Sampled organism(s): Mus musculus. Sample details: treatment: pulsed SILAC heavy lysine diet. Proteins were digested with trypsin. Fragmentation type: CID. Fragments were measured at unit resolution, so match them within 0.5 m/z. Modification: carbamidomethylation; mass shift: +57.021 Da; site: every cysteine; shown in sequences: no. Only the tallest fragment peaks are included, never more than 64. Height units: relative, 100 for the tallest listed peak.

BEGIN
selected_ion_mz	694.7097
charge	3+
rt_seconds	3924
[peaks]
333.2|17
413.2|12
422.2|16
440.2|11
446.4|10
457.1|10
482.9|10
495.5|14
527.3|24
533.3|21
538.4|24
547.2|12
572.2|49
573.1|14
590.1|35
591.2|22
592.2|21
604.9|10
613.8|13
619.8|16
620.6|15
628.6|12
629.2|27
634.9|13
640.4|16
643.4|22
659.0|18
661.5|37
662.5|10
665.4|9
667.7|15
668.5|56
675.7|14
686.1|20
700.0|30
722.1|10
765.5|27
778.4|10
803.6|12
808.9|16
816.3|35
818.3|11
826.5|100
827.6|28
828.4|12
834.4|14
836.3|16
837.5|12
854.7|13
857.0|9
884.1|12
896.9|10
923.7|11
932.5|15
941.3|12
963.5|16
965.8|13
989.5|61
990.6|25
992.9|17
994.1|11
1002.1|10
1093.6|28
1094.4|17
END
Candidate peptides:
1. SDLQSK[Label:13C(6)]VDTLYGEINFLK[Label:13C(6)] (confidence 0.99)
Formula: C81[13C]12H148N22O31 | Monoisotopic mass: 2081.1083 Da | Matched intensity: 34% | Cleavages seen: 8 of 17 | From protein: Keratin, type II cytoskeletal 1b (Krt77, Q6IFZ6) | Protein positions: 286-303 | Precursor neutral mass: 2081.107 Da
Peak labels: 413.2 [y3 +FLK[Label:13C(6)]]; 527.3 [y4 +N]; 640.4 [y5 +I]; 826.5 [y7 +GE]; 989.5 [y8 +Y]; 884.1 [y15^2+]; 590.1 [y15^3+]; 665.4 [b6]; 333.2 [b6^2+]; 1093.6 [b10]; 722.1 [b13^2+ +YGE]; 778.4 [b14^2+ +I]; 965.8 [b17^2+ +NFL]; 547.2 [b10^2+ or y14^3+]; 827.6 [y7 isotope]; 990.6 [y8 isotope]; 1094.4 [b10 isotope]